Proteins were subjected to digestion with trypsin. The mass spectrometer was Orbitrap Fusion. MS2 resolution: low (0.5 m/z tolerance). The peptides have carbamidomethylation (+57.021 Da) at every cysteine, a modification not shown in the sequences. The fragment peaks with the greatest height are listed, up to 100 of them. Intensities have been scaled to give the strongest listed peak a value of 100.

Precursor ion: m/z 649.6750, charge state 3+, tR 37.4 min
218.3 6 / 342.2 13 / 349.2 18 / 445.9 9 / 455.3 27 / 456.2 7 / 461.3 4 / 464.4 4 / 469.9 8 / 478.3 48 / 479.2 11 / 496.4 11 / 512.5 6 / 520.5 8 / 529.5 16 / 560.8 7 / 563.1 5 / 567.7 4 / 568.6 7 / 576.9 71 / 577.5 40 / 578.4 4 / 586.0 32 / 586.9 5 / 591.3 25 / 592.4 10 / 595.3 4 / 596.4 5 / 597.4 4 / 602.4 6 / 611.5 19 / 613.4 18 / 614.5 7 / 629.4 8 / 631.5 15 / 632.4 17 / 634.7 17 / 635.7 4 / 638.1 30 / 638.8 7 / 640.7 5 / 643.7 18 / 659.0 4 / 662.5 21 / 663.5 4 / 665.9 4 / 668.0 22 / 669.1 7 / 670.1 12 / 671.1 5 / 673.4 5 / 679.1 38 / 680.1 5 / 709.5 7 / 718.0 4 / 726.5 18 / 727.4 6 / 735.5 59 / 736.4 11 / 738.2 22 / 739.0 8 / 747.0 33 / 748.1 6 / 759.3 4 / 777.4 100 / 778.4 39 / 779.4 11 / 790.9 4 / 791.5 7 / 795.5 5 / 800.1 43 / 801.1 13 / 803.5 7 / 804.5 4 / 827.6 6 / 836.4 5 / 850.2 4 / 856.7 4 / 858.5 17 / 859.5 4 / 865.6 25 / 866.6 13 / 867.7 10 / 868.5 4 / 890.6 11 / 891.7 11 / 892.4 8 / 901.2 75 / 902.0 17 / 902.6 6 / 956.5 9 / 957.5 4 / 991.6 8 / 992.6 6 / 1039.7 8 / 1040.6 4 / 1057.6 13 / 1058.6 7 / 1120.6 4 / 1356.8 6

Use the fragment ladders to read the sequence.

Neutral mass 1946.003 Da (precursor m/z 649.6750, 3+).

y ions, from the C-terminus, starting at water plus a proton (19.018):
y2 218.3: +199.3 = a gap, perhaps A + K/Q
y3 349.2: +130.9 = M
y4 478.3: +129.1 = E
y5 591.3: +113.0 = L/I
y6 662.5: +71.2 = A
y7 777.4: +114.9 = D
y8 890.6: +113.2 = L/I
y9 991.6: +101.0 = T
y10 1120.6: +129.0 = E
Beyond the last y ion, up to the whole peptide (MH+): 826.4 = a gap (residues unknown)

The b-ion series, read from the N-terminus, with a start of 1.007 (one proton):
b? 342.2: +341.2 = a gap (residues unknown)
b? 455.3: +113.1 = L/I
b? 512.5: +57.2 = G
b? 613.4: +100.9 = T
b? 726.5: +113.1 = L/I
b? 827.6: +101.1 = T
b? 956.5: +128.9 = E
b? 1057.6: +101.1 = T
b? 1356.8: +299.2 = a gap, perhaps L/I + W

What the steps support is <gap 341.2>LGTLTETLDALEM<gap 199.3>; they leave the rest open. L stands for leucine or isoleucine, which have the same mass.

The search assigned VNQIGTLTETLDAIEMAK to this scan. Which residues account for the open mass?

341.2: VNQ, 341.170 by calculation
199.3: AK, 199.132 by calculation
Total: 1946.003 Da calculated, 1946.003 Da from the precursor.

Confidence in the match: high
Peak identities: 218.3 (y(2)); 349.2 (y(3)); 478.3 (y(4)); 591.3 (y(5)); 662.5 (y(6)); 777.4 (y(7)); 890.6 (y(8)); 445.9 (y(8) 2+); 991.6 (y(9)); 496.4 (y(9) 2+); 1120.6 (y(10)); 560.8 (y(10) 2+); 611.5 (y(11) 2+); 668.0 (y(12) 2+); 747.0 (y(14) 2+); 803.5 (y(15) 2+); 342.2 (b(3)); 455.3 (b(4)); 512.5 (b(5)); 613.4 (b(6)); 726.5 (b(7)); 827.6 (b(8)); 956.5 (b(9)); 1057.6 (b(10)); 529.5 (b(10) 2+); 586.0 (b(11) 2+); 1356.8 (b(13)); 679.1 (b(13) 2+); 735.5 (b(14) 2+); 800.1 (b(15) 2+); 865.6 (b(16) 2+); 901.2 (b(17) 2+); 858.5 (y(16)-H2O 2+); 595.3 (b(6)-H2O); 596.4 (b(6)-NH3); 469.9 (b(9)-H2O 2+); 576.9 (b(11)-H2O 2+); 634.7 (b(12)-H2O 2+); 670.1 (b(13)-H2O 2+); 456.2 (b(4) iso1); 479.2 (y(4) iso1); 592.4 (y(5) iso1); 614.5 (b(6) iso1); 663.5 (y(6) iso1); 727.4 (b(7) iso1); 778.4 (y(7) iso1); 957.5 (b(9) iso1); 992.6 (y(9) iso1); 1058.6 (b(10) iso1)